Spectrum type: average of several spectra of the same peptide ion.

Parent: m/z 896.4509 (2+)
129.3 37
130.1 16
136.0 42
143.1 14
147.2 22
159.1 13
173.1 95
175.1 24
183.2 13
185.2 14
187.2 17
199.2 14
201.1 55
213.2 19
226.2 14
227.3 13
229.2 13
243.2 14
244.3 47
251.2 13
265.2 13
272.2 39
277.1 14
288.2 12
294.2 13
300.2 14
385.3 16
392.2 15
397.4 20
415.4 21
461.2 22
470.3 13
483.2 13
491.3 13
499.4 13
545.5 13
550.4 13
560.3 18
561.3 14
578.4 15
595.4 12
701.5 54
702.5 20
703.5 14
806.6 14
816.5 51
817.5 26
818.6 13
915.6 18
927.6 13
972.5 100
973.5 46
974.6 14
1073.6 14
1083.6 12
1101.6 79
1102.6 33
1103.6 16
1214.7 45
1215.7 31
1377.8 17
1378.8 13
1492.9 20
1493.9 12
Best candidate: SLVDYLEGVDAMNLPR (confidence 99%)
Modified residues: none | Formula: C78H126N20O26S | Calculated monoisotopic mass: 1790.8873 Da | Intensity explained: 65% | Order not shown by the fragments: S1-L2, A11-M12
Fragment matches:
129.3 37 n/a
130.1 16 n/a
136.0 42 imm Y
143.1 14 n/a
147.2 22 n/a
159.1 13 n/a
173.1 95 a2
175.1 24 y1
183.2 13 b2-H2O
185.2 14 n/a
187.2 17 n/a
199.2 14 n/a
201.1 55 b2
213.2 19 n/a
226.2 14 n/a
227.3 13 n/a
229.2 13 n/a
243.2 14 n/a
244.3 47 n/a
251.2 13 n/a
265.2 13 n/a
272.2 39 y2
277.1 14 n/a
288.2 12 n/a
294.2 13 n/a
300.2 14 b3
385.3 16 y3
392.2 15 n/a
397.4 20 b4-H2O
415.4 21 b4
461.2 22 n/a
470.3 13 n/a
483.2 13 n/a
491.3 13 n/a
499.4 13 y4
545.5 13 n/a
550.4 13 a5
560.3 18 b5-H2O
561.3 14 n/a
578.4 15 b5
595.4 12 n/a
701.5 54 y6
702.5 20 y6 13C
703.5 14 n/a
806.6 14 n/a
816.5 51 y7
817.5 26 y7 13C
818.6 13 n/a
915.6 18 y8
927.6 13 n/a
972.5 100 y9
973.5 46 y9 13C
974.6 14 n/a
1073.6 14 b10-H2O
1083.6 12 y10-H2O
1101.6 79 y10
1102.6 33 y10 13C
1103.6 16 n/a
1214.7 45 y11
1215.7 31 y11 13C
1377.8 17 y12
1378.8 13 y12 13C
1492.9 20 y13
1493.9 12 y13 13C

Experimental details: The sample originates from Zea mays. Precursor fragmentation: HCD. MS2 resolution: low (0.5 m/z tolerance).